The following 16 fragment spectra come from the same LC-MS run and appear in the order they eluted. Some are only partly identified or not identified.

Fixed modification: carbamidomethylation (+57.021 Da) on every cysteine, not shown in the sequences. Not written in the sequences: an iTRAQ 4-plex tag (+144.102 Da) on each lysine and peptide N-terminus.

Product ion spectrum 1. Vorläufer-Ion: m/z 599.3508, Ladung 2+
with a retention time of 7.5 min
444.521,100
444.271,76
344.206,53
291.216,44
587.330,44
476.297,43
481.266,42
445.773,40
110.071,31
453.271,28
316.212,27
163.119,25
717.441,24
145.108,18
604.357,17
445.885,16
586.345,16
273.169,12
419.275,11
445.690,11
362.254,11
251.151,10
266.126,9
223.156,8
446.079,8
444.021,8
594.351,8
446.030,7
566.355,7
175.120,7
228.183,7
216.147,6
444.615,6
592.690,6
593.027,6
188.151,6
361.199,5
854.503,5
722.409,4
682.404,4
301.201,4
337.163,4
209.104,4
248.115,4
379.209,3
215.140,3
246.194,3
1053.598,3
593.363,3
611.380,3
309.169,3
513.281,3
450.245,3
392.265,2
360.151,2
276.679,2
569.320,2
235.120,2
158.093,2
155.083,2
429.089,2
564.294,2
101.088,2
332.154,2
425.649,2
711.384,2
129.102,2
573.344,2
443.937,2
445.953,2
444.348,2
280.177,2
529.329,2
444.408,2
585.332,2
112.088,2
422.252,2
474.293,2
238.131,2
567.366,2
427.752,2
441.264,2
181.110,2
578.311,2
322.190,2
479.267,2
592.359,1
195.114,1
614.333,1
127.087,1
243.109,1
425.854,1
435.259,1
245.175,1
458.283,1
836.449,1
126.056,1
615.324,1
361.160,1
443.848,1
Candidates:
* AGAHLQGGAK - 99%
Matched peaks: 110.071 (immonium H), 145.108 (tag ion), 181.110 (int(AH-CO)), 188.151 (a1), 209.104 (int(AH)), 216.147 (b1), 223.156 (int(HL-CO)), 243.109 (int(QGG)), 245.175 (a2), 251.151 (int(HL)), 266.126 (int(GAH)), 273.169 (b2), 291.216 (y1), 316.212 (a3), 322.190 (int(AHL)), 344.206 (b3), 362.254 (y2), 379.209 (int(HLQ)), 419.275 (y3), 427.752 (y7²⁺), 450.245 (int(AHLQ)), 453.271 (a4), 458.283 (y4-H2O), 476.297 (y4), 481.266 (b4), 566.355 (a5), 567.366 (a5 isotope), 587.330 (y5-NH3), 594.351 (b5), 604.357 (y5), 717.441 (y6), 722.409 (b6), 836.449 (b8), 854.503 (y7)

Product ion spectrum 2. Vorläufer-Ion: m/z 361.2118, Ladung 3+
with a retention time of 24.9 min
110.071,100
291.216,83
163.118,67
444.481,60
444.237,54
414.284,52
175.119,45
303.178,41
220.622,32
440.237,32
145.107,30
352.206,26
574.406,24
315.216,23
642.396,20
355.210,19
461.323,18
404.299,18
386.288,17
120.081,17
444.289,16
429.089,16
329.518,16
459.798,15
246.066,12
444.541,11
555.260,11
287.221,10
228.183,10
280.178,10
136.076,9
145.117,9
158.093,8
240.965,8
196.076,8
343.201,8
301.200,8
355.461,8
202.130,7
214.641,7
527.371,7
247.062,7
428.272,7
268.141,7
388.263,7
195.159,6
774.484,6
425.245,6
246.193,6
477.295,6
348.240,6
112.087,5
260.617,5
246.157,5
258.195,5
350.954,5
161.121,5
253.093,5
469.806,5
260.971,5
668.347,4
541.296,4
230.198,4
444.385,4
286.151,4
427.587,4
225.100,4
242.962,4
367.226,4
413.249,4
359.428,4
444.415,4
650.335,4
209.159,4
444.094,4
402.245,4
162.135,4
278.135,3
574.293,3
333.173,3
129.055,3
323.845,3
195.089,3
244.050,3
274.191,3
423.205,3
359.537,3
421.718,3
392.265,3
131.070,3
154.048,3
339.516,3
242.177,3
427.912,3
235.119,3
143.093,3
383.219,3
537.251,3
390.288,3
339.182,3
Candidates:
* GLVLDHGAR - 99%
Matched peaks: 110.071 (immonium H), 112.087 (immonium R-NH3), 145.107 (tag ion), 158.093 (y1-NH3), 175.119 (y1), 202.130 (b1), 220.622 (y4²⁺), 246.157 (y2), 278.135 (y5²⁺), 286.151 (y3-NH3), 287.221 (a2), 303.178 (y3), 315.216 (b2), 355.210 (parent-H2O³⁺), 386.288 (a3), 414.284 (b3), 423.205 (int(LDHG)), 440.237 (y4), 527.371 (b4), 537.251 (y5-H2O), 555.260 (y5), 642.396 (b5), 650.335 (y6-H2O), 668.347 (y6)

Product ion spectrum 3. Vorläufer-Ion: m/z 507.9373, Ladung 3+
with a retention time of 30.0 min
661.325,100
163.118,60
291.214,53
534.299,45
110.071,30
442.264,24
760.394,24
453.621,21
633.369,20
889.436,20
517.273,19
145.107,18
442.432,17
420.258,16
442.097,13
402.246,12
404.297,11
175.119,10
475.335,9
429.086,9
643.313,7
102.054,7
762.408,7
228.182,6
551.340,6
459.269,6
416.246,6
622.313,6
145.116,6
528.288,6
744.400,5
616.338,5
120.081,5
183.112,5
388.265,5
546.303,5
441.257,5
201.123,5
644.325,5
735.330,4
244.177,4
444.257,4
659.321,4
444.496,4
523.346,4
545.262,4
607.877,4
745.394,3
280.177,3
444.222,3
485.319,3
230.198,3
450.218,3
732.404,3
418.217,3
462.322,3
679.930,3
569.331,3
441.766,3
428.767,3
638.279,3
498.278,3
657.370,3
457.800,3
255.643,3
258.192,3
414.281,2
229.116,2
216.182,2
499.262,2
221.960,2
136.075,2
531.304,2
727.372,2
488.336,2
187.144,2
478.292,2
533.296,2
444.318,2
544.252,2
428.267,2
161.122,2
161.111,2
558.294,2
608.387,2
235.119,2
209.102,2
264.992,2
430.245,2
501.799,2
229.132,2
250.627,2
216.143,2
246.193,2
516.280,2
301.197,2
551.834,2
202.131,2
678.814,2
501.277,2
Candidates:
* VGGTSDVEVNEK - 99%
Matched peaks: 102.054 (immonium E), 145.107 (tag ion), 201.123 (int(VE-CO)), 216.182 (a1), 229.116 (int(VE)), 244.177 (b1), 291.214 (y1), 301.197 (b2), 402.246 (y2-H2O), 420.258 (y2), 441.257 (b4-H2O), 459.269 (b4), 517.273 (y3-NH3), 528.288 (b5-H2O), 534.299 (y3), 546.303 (b5), 616.338 (y4-NH3), 633.369 (y4), 643.313 (b6-H2O), 644.325 (b6-H2O isotope), 661.325 (b6), 732.404 (a7), 744.400 (y5-H2O), 745.394 (y5-H2O isotope), 760.394 (b7), 762.408 (y5), 889.436 (b8)

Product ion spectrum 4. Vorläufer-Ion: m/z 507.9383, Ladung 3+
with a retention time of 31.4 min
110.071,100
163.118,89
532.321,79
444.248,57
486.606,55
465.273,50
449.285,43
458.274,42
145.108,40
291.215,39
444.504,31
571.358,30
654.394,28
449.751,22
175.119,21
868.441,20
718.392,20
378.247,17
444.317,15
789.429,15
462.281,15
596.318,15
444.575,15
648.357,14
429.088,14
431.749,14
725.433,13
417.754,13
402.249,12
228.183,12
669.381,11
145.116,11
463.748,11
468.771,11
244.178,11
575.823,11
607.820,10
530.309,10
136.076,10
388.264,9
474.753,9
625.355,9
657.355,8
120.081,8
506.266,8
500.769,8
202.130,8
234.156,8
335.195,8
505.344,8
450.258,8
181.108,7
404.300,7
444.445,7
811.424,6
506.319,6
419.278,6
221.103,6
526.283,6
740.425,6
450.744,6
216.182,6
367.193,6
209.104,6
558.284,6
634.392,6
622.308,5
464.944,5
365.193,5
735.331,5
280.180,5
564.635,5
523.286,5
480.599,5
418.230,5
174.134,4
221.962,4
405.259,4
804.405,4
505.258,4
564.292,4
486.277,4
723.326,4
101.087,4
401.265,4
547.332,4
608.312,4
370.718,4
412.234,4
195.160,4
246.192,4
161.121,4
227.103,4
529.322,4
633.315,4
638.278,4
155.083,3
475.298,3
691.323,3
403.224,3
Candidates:
* VVDLM(+15.99)AHM(+15.99)ASK - 99%
Matched peaks: 110.071 (immonium H), 145.108 (tag ion), 216.182 (a1), 244.178 (b1), 291.215 (y1), 335.195 (y5-CH4SO²⁺), 367.193 (y5²⁺), 378.247 (y2), 449.285 (y3), 458.274 (b3), 463.748 (b7²⁺), 486.606 (parent-CH4SO³⁺), 532.321 (y4-CH4SO), 571.358 (b4), 596.318 (y4), 654.394 (b5-CH4SO), 669.381 (y5-CH4SO), 718.392 (b5), 725.433 (b6-CH4SO), 740.425 (y6-CH4SO), 789.429 (b6)

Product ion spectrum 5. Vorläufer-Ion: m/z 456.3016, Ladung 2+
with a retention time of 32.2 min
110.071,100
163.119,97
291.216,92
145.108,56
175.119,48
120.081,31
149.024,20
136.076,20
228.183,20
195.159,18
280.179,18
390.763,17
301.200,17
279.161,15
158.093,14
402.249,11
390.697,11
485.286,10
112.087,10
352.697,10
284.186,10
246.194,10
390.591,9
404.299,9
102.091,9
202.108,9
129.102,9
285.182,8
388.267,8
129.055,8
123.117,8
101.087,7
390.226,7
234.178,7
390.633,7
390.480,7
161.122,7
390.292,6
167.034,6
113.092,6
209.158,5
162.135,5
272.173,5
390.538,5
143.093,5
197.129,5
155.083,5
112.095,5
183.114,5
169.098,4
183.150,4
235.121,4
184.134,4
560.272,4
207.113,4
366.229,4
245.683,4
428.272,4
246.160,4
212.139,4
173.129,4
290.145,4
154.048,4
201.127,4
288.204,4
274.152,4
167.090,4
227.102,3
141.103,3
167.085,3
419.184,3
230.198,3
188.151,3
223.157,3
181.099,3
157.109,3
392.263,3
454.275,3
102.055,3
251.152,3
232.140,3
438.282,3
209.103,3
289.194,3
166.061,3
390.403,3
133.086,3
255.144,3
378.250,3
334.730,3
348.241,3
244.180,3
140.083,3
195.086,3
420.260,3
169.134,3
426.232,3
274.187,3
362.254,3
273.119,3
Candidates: unassigned

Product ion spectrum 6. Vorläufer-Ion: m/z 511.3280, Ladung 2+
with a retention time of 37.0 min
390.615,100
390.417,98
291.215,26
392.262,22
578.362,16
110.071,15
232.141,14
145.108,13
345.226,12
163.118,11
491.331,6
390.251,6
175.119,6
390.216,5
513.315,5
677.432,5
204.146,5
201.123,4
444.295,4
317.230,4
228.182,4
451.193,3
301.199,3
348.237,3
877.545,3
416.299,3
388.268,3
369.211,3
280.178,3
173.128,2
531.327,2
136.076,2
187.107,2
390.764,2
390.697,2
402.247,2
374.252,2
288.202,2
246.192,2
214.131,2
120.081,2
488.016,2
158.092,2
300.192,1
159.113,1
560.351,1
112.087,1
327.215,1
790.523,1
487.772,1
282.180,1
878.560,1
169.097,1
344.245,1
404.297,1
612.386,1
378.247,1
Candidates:
* SLVSVTK - 99%
Matched peaks: 145.108 (tag ion), 204.146 (a1), 232.141 (b1), 282.180 (int(LVS-H2O)), 291.215 (y1), 300.192 (int(LVS)), 317.230 (a2), 327.215 (b2-H2O), 345.226 (b2), 374.252 (y2-H2O), 392.262 (y2), 416.299 (a3), 444.295 (b3), 491.331 (y3), 513.315 (b4-H2O), 531.327 (b4), 560.351 (y4-H2O), 578.362 (y4), 612.386 (b5-H2O), 677.432 (y5), 790.523 (y6)

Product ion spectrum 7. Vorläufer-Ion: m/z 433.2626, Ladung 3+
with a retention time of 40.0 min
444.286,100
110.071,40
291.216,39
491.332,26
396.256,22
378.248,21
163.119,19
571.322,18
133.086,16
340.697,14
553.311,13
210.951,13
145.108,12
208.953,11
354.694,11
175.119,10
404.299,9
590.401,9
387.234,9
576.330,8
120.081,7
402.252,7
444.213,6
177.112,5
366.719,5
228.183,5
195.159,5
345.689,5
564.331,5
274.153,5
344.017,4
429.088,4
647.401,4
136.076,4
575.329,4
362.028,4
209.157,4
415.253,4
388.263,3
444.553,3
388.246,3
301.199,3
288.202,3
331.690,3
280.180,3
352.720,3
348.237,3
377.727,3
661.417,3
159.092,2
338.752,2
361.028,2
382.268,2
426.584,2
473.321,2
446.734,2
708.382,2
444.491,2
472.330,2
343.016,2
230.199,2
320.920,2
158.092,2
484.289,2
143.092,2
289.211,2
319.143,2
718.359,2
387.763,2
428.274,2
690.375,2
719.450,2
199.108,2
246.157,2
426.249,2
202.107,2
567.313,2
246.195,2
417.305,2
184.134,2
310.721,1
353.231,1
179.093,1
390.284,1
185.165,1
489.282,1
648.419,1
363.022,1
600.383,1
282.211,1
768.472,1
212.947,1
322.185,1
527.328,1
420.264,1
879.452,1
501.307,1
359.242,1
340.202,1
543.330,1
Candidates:
* EIPSHVLSK - 99%
Matched peaks: 110.071 (immonium H), 145.108 (tag ion), 246.157 (a1), 274.153 (b1), 291.216 (y1), 345.689 (b5-H2O²⁺), 354.694 (b5²⁺), 359.242 (a2), 378.248 (y2), 387.234 (b2), 473.321 (y3-H2O), 484.289 (b3), 491.332 (y3), 543.330 (a4), 553.311 (b4-H2O), 571.322 (b4), 590.401 (y4), 690.375 (b5-H2O), 708.382 (b5)

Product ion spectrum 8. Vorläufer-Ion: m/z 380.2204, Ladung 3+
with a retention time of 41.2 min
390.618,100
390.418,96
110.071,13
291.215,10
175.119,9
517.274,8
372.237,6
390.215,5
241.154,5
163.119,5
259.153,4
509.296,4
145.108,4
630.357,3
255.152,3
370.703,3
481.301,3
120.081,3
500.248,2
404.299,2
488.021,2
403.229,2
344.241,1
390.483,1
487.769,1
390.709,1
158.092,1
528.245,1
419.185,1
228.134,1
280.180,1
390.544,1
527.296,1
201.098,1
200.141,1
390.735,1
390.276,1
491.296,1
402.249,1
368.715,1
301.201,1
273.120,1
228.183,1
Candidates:
* NIHLNLDR - 99%
Matched peaks: 110.071 (immonium H), 145.108 (tag ion), 158.092 (y1-NH3), 175.119 (y1), 255.152 (b3²⁺), 259.153 (b1), 273.120 (y2-NH3), 344.241 (a2), 368.715 (b5²⁺), 372.237 (b2), 403.229 (y3), 481.301 (a3), 500.248 (y4-NH3), 509.296 (b3), 517.274 (y4), 630.357 (y5)

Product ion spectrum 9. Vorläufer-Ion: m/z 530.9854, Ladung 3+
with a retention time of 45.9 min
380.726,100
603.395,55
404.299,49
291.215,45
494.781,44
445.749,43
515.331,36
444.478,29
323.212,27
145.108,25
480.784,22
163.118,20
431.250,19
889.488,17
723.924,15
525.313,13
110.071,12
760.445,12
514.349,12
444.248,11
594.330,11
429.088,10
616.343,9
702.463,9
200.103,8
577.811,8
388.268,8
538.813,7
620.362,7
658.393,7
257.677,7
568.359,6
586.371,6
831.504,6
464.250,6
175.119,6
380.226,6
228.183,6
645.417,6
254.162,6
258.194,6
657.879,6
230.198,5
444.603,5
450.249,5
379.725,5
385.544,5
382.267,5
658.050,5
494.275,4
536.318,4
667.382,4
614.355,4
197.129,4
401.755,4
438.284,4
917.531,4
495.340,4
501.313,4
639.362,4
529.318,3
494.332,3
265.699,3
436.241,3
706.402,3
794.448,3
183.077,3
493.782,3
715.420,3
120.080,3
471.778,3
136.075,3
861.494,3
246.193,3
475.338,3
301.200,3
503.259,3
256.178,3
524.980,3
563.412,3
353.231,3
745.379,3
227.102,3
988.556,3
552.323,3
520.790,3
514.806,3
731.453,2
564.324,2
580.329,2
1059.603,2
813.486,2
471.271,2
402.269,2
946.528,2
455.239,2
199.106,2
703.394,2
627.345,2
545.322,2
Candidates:
* LKDDEVAQLK - 99%
Matched peaks: 145.108 (tag ion), 200.103 (int(AQ)), 230.198 (a1), 258.194 (b1), 265.699 (b2²⁺), 291.215 (y1), 323.212 (b3²⁺), 380.726 (b4²⁺), 404.299 (y2), 436.241 (b5-H2O²⁺), 494.781 (b6²⁺), 503.259 (int(KDD)), 514.349 (y3-H2O), 515.331 (y3-NH3), 524.980 (parent-H2O³⁺), 525.313 (parent-NH3³⁺), 586.371 (y4-NH3), 594.330 (b8²⁺), 603.395 (y4), 645.417 (b3), 667.382 (y9²⁺), 702.463 (y5), 760.445 (b4), 831.504 (y6), 861.494 (a5), 889.488 (b5), 946.528 (y7), 988.556 (b6)

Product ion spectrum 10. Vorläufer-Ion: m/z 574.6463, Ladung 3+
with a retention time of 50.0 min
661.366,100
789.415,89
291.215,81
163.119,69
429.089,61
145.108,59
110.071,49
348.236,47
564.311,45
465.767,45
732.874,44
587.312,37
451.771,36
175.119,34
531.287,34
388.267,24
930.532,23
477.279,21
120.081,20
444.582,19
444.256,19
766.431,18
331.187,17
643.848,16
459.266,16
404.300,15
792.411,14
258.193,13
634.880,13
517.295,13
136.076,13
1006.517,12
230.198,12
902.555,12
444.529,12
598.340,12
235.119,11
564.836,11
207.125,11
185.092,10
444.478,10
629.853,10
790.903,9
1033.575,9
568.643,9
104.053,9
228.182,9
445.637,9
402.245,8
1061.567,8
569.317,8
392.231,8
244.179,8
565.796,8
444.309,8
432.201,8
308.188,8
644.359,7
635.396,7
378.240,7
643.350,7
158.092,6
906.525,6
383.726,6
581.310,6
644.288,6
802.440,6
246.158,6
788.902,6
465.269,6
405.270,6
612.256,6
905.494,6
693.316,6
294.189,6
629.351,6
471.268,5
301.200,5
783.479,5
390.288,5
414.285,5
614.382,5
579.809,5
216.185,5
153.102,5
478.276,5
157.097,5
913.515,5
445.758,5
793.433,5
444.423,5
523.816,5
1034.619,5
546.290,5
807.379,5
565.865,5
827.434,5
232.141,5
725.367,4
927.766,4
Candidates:
* LSNRPAFMPSEGK - 65%
* ISNRPAFMPSEGK - 35%
I/L variants: identical fragment masses.
Matched peaks (first sequence): 104.053 (immonium M), 120.081 (immonium F), 145.108 (tag ion), 157.097 (int(PS-CO)), 185.092 (int(PS)), 230.198 (a1), 258.193 (b1), 291.215 (y1), 308.188 (b4²⁺), 331.187 (y5²⁺), 348.236 (y2), 383.726 (b6-NH3²⁺), 392.231 (b6²⁺), 459.266 (b3), 465.767 (b7²⁺), 477.279 (y3), 478.276 (y3 isotope), 531.287 (b8²⁺), 564.311 (y4), 568.643 (parent-H2O³⁺), 579.809 (b9²⁺), 598.340 (b4-NH3), 643.350 (y5-H2O), 661.366 (y5), 732.874 (y12²⁺), 766.431 (b6-NH3), 792.411 (y6), 913.515 (b7-NH3), 930.532 (b7), 1033.575 (a8), 1061.567 (b8)

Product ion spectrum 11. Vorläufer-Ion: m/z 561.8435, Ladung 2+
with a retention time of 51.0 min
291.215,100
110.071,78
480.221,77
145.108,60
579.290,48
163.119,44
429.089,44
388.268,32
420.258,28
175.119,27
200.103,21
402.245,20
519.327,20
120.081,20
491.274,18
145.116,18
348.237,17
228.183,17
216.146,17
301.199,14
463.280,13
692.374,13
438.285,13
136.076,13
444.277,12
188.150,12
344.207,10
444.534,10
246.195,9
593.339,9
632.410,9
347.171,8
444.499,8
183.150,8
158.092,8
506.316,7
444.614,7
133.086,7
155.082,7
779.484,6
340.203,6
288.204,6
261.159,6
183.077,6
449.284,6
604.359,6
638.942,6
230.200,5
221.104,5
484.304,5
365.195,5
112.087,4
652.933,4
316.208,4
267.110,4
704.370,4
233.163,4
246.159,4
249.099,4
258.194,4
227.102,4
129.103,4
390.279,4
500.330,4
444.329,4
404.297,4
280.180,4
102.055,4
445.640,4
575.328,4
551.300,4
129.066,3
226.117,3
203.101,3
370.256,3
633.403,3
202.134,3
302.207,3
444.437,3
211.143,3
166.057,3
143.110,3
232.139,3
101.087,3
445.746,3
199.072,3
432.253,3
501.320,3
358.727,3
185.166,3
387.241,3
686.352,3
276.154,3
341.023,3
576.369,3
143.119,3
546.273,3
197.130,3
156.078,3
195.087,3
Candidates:
* AQFLVEK - 90%
Matched peaks: 102.055 (immonium E), 120.081 (immonium F), 145.108 (tag ion), 188.150 (a1), 216.146 (b1), 291.215 (y1), 316.208 (a2), 344.207 (b2), 402.245 (y2-H2O), 420.258 (y2), 463.280 (a3), 491.274 (b3), 501.320 (y3-H2O), 519.327 (y3), 576.369 (a4), 604.359 (b4), 632.410 (y4), 633.403 (y4 isotope), 779.484 (y5)
Probable second peptide in the scan: GYDVIAQAQSGTGK (3+), giving 348.237 (y2), 365.195 (b2), 449.284 (y3), 480.221 (b3), 579.290 (b4), 593.339 (y5), 692.374 (b5)

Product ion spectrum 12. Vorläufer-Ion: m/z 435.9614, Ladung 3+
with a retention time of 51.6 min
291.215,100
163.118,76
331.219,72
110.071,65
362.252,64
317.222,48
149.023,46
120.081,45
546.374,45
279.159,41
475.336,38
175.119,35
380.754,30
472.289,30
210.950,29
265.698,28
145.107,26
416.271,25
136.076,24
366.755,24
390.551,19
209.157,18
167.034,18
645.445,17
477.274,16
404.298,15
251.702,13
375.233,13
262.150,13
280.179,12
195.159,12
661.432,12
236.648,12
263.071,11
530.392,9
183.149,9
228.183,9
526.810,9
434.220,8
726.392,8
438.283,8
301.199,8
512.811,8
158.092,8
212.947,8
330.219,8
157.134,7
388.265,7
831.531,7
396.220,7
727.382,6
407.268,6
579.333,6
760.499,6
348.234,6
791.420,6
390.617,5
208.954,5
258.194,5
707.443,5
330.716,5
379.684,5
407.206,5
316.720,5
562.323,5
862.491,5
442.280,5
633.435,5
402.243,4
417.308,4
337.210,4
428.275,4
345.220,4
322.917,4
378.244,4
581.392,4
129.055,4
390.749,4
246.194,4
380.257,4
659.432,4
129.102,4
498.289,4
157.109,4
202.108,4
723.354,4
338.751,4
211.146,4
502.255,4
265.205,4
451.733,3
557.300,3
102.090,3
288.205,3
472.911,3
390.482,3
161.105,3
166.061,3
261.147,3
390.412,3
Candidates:
* KLMVALAK - 99%
Matched peaks: 145.107 (tag ion), 209.157 (b1²⁺), 265.698 (b2²⁺), 291.215 (y1), 331.219 (b3²⁺), 362.252 (y2), 380.754 (b4²⁺), 407.268 (b5-H2O²⁺), 416.271 (b5²⁺), 417.308 (b1), 475.336 (y3), 530.392 (b2), 546.374 (y4), 633.435 (a3), 645.445 (y5), 661.432 (b3), 760.499 (b4), 831.531 (b5)

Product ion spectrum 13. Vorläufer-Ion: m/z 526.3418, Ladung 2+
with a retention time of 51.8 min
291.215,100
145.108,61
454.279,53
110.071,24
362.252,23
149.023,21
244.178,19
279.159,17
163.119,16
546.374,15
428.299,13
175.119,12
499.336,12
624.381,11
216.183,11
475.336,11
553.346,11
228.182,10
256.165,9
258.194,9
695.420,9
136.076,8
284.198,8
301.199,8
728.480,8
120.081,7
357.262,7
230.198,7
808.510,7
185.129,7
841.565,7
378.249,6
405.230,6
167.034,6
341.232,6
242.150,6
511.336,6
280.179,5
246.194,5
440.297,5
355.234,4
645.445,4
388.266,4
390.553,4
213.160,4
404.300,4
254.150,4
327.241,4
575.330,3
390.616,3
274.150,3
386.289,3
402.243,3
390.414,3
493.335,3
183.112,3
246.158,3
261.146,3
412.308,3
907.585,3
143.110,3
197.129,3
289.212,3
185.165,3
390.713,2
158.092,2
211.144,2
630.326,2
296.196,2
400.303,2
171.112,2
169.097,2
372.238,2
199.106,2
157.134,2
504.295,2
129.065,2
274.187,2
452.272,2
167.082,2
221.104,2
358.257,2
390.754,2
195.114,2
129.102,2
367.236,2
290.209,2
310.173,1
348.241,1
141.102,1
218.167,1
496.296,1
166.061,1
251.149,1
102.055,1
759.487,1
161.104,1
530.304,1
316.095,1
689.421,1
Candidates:
* VLAAVYK - 90%
Matched peaks: 136.076 (immonium Y), 145.108 (tag ion), 216.183 (a1), 242.150 (int(AAV)), 244.178 (b1), 256.165 (int(LAA)), 274.187 (y1-NH3), 291.215 (y1), 355.234 (int(LAAV)), 357.262 (b2), 400.303 (a3), 428.299 (b3), 454.279 (y2), 499.336 (b4), 553.346 (y3), 624.381 (y4), 695.420 (y5), 808.510 (y6)

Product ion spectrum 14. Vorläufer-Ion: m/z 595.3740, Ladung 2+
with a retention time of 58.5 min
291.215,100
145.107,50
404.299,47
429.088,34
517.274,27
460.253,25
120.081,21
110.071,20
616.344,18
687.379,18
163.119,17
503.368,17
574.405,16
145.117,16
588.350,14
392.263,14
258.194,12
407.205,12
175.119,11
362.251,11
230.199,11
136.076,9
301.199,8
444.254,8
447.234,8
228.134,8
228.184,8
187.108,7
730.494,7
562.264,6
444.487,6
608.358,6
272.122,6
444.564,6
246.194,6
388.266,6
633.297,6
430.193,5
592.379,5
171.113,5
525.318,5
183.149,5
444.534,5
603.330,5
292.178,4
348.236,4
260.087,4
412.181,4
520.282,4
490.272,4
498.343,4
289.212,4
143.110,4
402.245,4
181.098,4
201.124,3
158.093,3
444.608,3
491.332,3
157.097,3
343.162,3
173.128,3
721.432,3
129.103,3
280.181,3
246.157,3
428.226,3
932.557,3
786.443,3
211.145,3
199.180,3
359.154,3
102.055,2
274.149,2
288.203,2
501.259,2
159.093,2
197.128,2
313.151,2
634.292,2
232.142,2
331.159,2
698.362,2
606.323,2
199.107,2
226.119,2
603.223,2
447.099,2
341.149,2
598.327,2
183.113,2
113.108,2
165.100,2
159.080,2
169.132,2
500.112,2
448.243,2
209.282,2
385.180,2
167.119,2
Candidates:
* LSDGVAVLK - 99%
Matched peaks: 145.107 (tag ion), 228.134 (int(GVA)), 230.199 (a1), 258.194 (b1), 260.087 (int(SDG)), 272.122 (int(DGV)), 291.215 (y1), 343.162 (int(DGVA)), 359.154 (int(SDGV)), 404.299 (y2), 460.253 (b3), 503.368 (y3), 517.274 (b4), 574.405 (y4), 588.350 (a5), 598.327 (b5-H2O), 616.344 (b5), 687.379 (b6), 730.494 (y6), 786.443 (b7), 932.557 (y8)

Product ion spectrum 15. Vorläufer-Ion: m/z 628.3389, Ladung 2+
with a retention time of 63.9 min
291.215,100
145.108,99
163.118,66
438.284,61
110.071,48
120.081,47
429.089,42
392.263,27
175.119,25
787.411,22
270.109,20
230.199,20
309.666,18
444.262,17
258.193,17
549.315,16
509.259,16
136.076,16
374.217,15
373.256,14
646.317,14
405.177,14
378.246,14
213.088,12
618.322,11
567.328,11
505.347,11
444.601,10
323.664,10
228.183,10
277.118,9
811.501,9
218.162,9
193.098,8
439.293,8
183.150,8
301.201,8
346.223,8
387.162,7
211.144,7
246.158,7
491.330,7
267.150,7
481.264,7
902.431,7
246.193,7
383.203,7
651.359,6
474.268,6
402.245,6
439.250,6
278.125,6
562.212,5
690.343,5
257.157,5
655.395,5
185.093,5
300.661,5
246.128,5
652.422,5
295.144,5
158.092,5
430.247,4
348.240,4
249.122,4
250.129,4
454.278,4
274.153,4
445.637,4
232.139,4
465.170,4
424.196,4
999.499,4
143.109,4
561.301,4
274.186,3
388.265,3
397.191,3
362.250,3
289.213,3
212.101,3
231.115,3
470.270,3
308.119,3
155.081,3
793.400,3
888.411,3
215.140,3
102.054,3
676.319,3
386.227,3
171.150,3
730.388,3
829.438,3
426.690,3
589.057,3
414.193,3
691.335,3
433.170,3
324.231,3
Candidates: unassigned

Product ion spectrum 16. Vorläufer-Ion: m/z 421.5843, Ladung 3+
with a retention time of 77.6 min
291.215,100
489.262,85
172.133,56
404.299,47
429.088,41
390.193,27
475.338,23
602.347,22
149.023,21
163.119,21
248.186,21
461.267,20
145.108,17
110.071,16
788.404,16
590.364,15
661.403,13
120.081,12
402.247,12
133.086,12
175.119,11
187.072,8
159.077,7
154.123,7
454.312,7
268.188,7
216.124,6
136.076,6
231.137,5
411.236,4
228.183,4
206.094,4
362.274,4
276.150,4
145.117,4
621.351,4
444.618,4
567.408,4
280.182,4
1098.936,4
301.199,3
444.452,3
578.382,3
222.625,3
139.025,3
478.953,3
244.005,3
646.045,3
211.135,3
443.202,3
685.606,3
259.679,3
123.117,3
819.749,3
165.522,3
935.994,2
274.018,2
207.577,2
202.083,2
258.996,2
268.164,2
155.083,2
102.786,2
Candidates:
* MNVLADALK - 99%
Matched peaks: 145.108 (tag ion), 159.077 (int(AD-CO)), 187.072 (int(AD)), 276.150 (b1), 291.215 (y1), 390.193 (b2), 404.299 (y2), 461.267 (a3), 475.338 (y3), 489.262 (b3), 590.364 (y4), 602.347 (b4), 661.403 (y5), 788.404 (b6)

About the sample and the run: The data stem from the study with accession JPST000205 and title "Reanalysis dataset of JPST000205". Source species: Homo sapiens. The sample: strain: HCT116; material: cells; health: colorectal cancer; itraq mix: metastatic clone (116, 117) vs non-metastatic parent clone (114, 115). Protein cleavage by trypsin. Instrument: LTQ Orbitrap Velos.